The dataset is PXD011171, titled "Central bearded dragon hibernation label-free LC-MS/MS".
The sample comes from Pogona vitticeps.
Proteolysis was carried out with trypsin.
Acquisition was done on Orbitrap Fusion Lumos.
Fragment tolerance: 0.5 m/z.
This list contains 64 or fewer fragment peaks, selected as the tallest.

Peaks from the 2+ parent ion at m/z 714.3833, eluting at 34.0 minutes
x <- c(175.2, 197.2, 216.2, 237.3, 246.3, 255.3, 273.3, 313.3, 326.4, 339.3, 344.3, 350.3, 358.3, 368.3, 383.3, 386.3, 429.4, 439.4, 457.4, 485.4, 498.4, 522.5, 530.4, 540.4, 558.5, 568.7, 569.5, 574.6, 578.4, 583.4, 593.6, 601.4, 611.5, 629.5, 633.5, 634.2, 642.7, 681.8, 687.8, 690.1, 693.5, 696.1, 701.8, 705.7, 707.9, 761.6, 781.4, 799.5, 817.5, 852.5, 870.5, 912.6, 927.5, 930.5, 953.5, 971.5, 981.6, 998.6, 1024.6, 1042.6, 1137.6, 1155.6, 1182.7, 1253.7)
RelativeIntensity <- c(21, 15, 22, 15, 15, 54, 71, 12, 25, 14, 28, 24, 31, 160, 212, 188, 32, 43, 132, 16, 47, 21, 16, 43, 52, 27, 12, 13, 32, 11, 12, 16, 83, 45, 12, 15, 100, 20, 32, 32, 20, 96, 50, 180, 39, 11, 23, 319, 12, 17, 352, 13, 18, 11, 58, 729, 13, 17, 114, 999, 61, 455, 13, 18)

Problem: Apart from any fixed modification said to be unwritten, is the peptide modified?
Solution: The answer is no.

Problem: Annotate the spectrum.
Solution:
175.2  y1
246.3  y2
383.3  y3
498.4  y4
799.5  y7
870.5  y8
971.5  y9
1042.6  y10
1155.6  y11
578.4  y11^2+
642.7  y12^2+
273.3  b3
386.3  b4
457.4  b5
558.5  b6
629.5  b7
817.5  b9
1182.7  b12
781.4  y7-H2O
953.5  y9-H2O
1024.6  y10-H2O
1137.6  y11-H2O
255.3  b3-H2O
368.3  b4-H2O
439.4  b5-H2O
540.4  b6-H2O
912.6  b10-H2O
358.3  a4
429.4  a5
611.5  y5 or b7-H2O
705.7  p-H2O^2+

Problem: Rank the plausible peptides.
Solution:
  GSKLATASTIDHAR (99%)

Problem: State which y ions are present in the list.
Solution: y1, y2, y3, y4, y7, y8, y9, y10, y11 and y12.

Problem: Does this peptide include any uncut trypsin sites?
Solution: 1 in total, after K3.

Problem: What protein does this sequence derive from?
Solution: Myelin basic protein (MBP, A0ABM5GB13), residues 146 to 159.

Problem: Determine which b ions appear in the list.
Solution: b3, b4, b5, b6, b7, b9 and b12.